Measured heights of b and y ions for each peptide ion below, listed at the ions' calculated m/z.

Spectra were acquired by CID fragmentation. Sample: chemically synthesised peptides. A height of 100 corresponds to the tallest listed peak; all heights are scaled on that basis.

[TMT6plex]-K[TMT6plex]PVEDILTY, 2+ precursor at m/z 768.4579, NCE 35
283.129 [2] = y2
456.800 [5] = b4²⁺
514.313 [100] = b5²⁺
570.855 [55] = b6²⁺
587.428 [16] = b1
627.397 [92] = b7²⁺
677.921 [70] = b8²⁺
912.592 [2] = b4
949.488 [4] = y8
1027.619 [5] = b5
1140.703 [7] = b6
1253.787 [6] = b7

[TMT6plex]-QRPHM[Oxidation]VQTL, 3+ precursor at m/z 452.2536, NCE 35
132.102 [2] = y1
233.150 [15] = y2
361.208 [1] = y3
374.724 [25] = b4²⁺
421.215 [2] = y7²⁺
497.776 [17] = b6²⁺
499.266 [3] = y8²⁺
561.806 [100] = b7²⁺
612.329 [86] = b8²⁺

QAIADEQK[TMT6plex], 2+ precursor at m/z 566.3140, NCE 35
200.103 [7] = b2
313.187 [26] = b3
374.706 [3] = y4²⁺
376.276 [100] = y1
384.224 [12] = b4
410.224 [31] = y5²⁺
466.766 [38] = y6²⁺
499.251 [16] = b5
502.285 [9] = y7²⁺
504.334 [76] = y2
628.294 [11] = b6
633.377 [38] = y3
748.404 [53] = y4
756.352 [12] = b7
819.441 [60] = y5
932.525 [15] = y6

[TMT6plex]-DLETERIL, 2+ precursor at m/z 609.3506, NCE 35
245.186 [2] = y2
345.197 [26] = b1
401.287 [22] = y3
437.256 [2] = y7²⁺
458.281 [7] = b2
487.261 [100] = b6²⁺
530.330 [15] = y4
543.803 [62] = b7²⁺
587.324 [55] = b3
631.377 [24] = y5
688.371 [12] = b4
760.420 [7] = y6
817.414 [24] = b5
873.504 [29] = y7

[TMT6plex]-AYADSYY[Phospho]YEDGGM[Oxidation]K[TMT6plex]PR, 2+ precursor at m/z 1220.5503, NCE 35
464.271 [8] = b2
535.308 [8] = b3
629.430 [5] = y3
649.324 [3] = y9²⁺
650.335 [82] = b4
737.367 [7] = b5
770.839 [1] = y10²⁺
776.465 [2] = y4
833.486 [3] = y5
890.508 [100] = y6
895.887 [3] = y12²⁺
900.430 [6] = b6
953.400 [3] = y13²⁺
988.919 [3] = y14²⁺
1005.535 [10] = y7
1070.450 [8] = y15²⁺
1084.968 [3] = b14²⁺
1133.494 [5] = b15²⁺
1134.578 [7] = y8
1143.460 [13] = b7
1297.641 [5] = y9
1306.523 [3] = b8
1435.566 [10] = b9
1540.670 [2] = y10
1550.593 [76] = b10
1607.614 [3] = b11
1664.635 [1] = b12
1703.734 [2] = y11
1790.766 [26] = y12
1905.793 [2] = y13
1976.830 [1] = y14

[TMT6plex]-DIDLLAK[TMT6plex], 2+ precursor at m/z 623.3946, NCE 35
345.197 [26] = b1
376.276 [22] = y1
447.313 [33] = y2
458.281 [10] = b2
560.397 [23] = y3
573.308 [100] = b3
673.481 [90] = y4
686.392 [22] = b4
788.508 [25] = y5
799.476 [27] = b5
870.513 [18] = b6
901.592 [18] = y6

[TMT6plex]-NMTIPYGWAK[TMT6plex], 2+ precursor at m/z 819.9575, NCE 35
344.213 [9] = b1
376.276 [12] = y1
447.313 [15] = y2
475.254 [9] = b2
532.311 [6] = y7²⁺
576.301 [32] = b3
633.392 [5] = y3
648.355 [1] = y9²⁺
689.385 [47] = b4
690.414 [20] = y4
786.438 [3] = b5
853.477 [6] = y5
949.501 [8] = b6
950.530 [100] = y6
1006.523 [4] = b7
1063.614 [11] = y7
1164.661 [9] = y8
1192.602 [4] = b8
1263.639 [5] = b9
1295.702 [4] = y9

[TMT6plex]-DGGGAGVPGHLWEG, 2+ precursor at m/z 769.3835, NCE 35
345.197 [7] = b1
391.161 [2] = y3
504.245 [11] = y4
516.262 [1] = b4
517.764 [38] = b10²⁺
568.778 [2] = y12²⁺
574.307 [32] = b11²⁺
587.299 [4] = b5
597.289 [1] = y13²⁺
641.304 [4] = y5
644.320 [14] = b6
667.346 [18] = b12²⁺
698.326 [3] = y6
731.867 [45] = b13²⁺
743.389 [100] = b7
795.378 [56] = y7
840.441 [1] = b8
894.447 [1] = y8
897.463 [7] = b9
951.468 [2] = y9
1034.522 [9] = b10
1147.606 [7] = b11
1193.570 [3] = y13